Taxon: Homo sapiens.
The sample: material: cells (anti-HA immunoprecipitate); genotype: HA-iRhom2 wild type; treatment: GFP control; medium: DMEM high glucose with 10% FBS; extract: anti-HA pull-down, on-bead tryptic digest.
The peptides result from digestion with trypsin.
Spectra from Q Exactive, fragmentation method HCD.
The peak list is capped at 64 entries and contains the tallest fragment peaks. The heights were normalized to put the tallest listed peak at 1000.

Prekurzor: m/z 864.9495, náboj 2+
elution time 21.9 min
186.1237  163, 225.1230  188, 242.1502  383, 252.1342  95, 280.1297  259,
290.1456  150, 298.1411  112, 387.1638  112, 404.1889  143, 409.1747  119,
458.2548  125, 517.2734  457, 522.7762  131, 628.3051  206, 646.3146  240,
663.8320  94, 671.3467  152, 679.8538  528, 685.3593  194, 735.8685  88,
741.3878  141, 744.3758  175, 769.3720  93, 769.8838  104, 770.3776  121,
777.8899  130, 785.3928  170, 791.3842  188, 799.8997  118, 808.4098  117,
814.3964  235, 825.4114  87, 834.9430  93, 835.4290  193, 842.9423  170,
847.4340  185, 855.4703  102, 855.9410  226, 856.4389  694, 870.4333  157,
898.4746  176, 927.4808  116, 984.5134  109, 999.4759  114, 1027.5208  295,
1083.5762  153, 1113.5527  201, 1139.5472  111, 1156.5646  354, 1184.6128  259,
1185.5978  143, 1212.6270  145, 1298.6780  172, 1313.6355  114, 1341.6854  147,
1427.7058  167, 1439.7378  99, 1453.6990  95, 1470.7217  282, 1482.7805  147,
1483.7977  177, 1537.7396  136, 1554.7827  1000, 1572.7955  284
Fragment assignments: 225.1230 (b2-17), 242.1502 (b2), 290.1456 (y2), 387.1638 (y3-17), 404.1889 (y3), 458.2548 (y7^2+), 517.2734 (y4), 522.7762 (y8^2+), 628.3051 (y5-18), 646.3146 (y5), 671.3467 (y10-17^2+), 679.8538 (y10^2+), 685.3593 (b5), 735.8685 (y11-17^2+), 744.3758 (y11^2+), 769.3720 (b12-17^2+), 777.8899 (b12^2+), 785.3928 (y6-17), 799.8997 (y12-17^2+), 808.4098 (y12^2+), 814.3964 (b6), 855.9410 (parent-18^2+), 856.4389 (parent-17^2+), 898.4746 (y7-17), 927.4808 (b7), 1027.5208 (y8-17), 1083.5762 (b8), 1156.5646 (y9-17), 1212.6270 (b9), 1341.6854 (y10-17), 1439.7378 (b11), 1470.7217 (y11-17), 1537.7396 (b12-17), 1554.7827 (b12)
Plausible peptides: {"LQEK(+57.02)EELRELNDR": "moderate, 70%"}
Neutral mass: 1727.884 Da